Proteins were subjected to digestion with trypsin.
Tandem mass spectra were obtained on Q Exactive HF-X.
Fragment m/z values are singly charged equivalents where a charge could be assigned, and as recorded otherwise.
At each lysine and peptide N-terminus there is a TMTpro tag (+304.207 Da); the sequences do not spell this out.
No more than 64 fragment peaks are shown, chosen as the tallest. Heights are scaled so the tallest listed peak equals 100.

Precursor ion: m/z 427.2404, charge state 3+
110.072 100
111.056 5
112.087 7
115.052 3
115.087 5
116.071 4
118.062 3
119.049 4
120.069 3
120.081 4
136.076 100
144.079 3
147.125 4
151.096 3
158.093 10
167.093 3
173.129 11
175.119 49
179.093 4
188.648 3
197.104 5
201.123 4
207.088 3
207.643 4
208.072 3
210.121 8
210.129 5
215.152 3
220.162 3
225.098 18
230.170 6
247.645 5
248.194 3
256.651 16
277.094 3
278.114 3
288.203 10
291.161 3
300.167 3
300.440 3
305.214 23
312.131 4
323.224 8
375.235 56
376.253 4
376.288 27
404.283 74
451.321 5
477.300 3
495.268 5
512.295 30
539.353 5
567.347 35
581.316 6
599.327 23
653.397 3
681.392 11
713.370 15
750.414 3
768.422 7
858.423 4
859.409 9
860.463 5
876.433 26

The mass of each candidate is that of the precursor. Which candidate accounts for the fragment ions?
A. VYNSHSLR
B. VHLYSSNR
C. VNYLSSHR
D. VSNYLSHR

A.

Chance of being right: 99%
Peak labels: 110.072 = imm(H), 112.087 = imm(R-NH3), 136.076 = imm(Y), 158.093 = y1-NH3, 173.129 = int SL-CO, 175.119 = y1, 197.104 = int SH-CO, 201.123 = int SL, 207.088 = int SH-H2O, 225.098 = int SH, 247.645 = y4-H2O(2+), 256.651 = y4(2+), 278.114 = int YN, 288.203 = y2, 291.161 = y5-H2O(2+), 300.167 = y5(2+), 305.214 = tag ion, 312.131 = int SHS, 375.235 = y3, 376.288 = a1, 404.283 = b1, 495.268 = y4-NH3, 512.295 = y4, 539.353 = a2, 567.347 = b2, 581.316 = y5-H2O, 599.327 = y5, 653.397 = a3, 681.392 = b3, 713.370 = y6, 750.414 = b4-H2O, 768.422 = b4, 858.423 = y7-H2O, 859.409 = y7-NH3, 876.433 = y7